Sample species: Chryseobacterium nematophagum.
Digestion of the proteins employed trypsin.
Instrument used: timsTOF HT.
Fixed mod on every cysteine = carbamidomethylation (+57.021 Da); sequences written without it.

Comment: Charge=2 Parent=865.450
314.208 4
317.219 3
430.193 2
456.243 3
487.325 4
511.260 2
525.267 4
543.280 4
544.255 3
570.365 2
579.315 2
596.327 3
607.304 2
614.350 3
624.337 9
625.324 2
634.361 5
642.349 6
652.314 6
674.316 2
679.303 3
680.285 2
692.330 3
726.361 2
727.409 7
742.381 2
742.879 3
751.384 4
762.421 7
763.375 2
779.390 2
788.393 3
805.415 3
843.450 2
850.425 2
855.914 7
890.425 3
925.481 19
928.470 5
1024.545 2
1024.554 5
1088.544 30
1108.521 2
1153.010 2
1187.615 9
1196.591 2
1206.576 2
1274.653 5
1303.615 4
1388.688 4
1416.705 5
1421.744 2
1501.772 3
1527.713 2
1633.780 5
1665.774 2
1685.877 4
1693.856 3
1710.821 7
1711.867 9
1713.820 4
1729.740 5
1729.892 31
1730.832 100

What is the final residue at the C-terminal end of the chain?
K, lysine.

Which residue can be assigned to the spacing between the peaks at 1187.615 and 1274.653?
The residue mass of serine (S) is 87.032, which matches the gap of 87.038.

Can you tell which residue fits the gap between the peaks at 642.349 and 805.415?
A gap of 163.066 fits tyrosine (Y), residue mass 163.063.

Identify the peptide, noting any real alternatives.
LDINSVYYQM[+15.9949]GIGLK
Match confidence: almost certain
Other possibilities: none

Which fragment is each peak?
precursor: 1729.892
y_9: 1088.544
y_8: 925.481
y_10: 1187.615
b_6-H2O: 624.337
y_7: 762.421
b_6: 642.349
y_6: 634.361
y_11: 1274.653
b_5: 543.280
a_3: 314.208
y_12: 1388.688
b_5-H2O: 525.267
y_5: 487.325
y_13 2+: 751.384
b_7: 805.415
y_13-NH3 2+: 742.879
b_4: 456.243
y_3: 317.219
y_13: 1501.772
b_7-NH3: 788.393
a_6: 614.350
b_6-NH3: 625.324
y_9-CH4SO: 1024.545
DINS internal: 430.193
y_6-CH4SO: 570.365
y_13-H2O 2+: 742.381

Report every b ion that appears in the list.
b4, b5, b6 and b7.